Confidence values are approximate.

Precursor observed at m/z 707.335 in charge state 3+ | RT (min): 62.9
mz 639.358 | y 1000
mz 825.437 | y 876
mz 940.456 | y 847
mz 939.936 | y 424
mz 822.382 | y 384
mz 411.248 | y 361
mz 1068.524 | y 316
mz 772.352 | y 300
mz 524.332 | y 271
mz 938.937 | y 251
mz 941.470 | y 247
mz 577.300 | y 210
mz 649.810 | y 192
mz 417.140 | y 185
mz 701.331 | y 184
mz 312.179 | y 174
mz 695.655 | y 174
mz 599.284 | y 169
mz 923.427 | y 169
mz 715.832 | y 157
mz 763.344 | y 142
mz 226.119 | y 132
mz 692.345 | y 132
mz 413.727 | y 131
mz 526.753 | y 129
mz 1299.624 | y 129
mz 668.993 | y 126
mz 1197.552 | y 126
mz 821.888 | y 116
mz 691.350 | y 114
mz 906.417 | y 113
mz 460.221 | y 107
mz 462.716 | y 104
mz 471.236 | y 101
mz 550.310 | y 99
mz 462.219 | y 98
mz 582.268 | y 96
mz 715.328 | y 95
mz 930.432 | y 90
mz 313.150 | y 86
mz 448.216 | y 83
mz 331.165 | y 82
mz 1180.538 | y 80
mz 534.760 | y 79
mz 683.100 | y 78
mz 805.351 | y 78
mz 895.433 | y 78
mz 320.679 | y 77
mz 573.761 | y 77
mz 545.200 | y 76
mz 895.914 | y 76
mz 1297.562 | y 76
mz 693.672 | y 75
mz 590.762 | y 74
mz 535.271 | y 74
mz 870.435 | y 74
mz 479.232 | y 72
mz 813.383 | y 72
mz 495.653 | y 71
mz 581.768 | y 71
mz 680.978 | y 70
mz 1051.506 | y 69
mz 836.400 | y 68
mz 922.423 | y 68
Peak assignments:
639.36,y5
825.44,y6
940.46,y7
822.38,b7
411.25,y3
1068.52,y8
772.35,y12++
524.33,y4
938.94,y15++
577.30,b5
649.81,y10++
417.14,int. DWD
701.33,parent-H2O+++
312.18,y2
599.28,y9++
923.43,b8
715.83,y11++ 13C
763.34,y12-H2O++
226.12,b2-H2O
668.99,y16+++
1197.55,y9
821.89,y13++
691.35,b6
906.42,b8-NH3
460.22,b4-H2O
462.72,b8++ 13C
462.22,b8++
582.27,b10-H2O++ 13C
715.33,y11++
930.43,y15-NH3++
313.15,b3-H2O
448.22,int. SFVN
331.17,b3
1180.54,b10
534.76,y8++
805.35,b7-NH3
895.43,y14++
545.20,int. QDWD
895.91,b15-H2O++
590.76,b10++
813.38,y13-NH3++
581.77,b10-H2O++
1051.51,y8-NH3
Putative peptide: DKSFVNMTEQDWDLVHR
Posterior probability: 0.99
Mods: none
Theoretical neutral mass: 2118.9793 Da
Explained intensity: 78%
Cleavages seen: 15 of 16
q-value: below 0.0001

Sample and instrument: Taxon: Adineta vaga. The sample: material: whole animal soluble protein extract. Proteins were digested with trypsin. MS used: timsTOF Pro.